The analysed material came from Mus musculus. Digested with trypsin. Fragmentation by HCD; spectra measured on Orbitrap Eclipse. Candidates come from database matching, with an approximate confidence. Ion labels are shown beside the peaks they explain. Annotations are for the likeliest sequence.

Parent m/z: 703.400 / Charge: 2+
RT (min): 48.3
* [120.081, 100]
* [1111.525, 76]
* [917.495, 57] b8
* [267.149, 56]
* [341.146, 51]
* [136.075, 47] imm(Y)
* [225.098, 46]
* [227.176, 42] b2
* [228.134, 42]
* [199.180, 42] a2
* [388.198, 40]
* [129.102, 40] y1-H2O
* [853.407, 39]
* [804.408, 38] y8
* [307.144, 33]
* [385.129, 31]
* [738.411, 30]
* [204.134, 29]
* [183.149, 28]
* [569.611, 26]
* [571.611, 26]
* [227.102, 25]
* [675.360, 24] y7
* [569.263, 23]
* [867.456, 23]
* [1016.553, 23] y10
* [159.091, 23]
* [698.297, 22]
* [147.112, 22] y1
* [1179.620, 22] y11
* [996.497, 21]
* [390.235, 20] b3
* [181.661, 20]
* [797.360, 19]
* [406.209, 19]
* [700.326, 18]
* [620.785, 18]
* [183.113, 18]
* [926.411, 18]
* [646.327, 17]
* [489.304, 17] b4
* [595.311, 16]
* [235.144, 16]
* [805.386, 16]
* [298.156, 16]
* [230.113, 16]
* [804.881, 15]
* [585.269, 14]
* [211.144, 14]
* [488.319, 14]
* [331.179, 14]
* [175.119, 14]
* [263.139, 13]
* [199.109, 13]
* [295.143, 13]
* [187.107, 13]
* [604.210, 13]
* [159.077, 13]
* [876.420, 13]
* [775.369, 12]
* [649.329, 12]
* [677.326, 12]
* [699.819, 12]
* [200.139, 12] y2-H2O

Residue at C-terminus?
It is lysine (K).

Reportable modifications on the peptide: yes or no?
No modifications to list.

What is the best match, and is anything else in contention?
LLYVLEADSAIAK - 99%
Looks chimeric with: SHC[+57.0215]IAEVEKDAIPENLPPLTADFAEDKDVC[+57.0215]K, charge 5, m/z 703.14; its peaks: b2 225.098, y2 307.144, b3 385.129, y3 406.209, y5 649.329, b7 797.360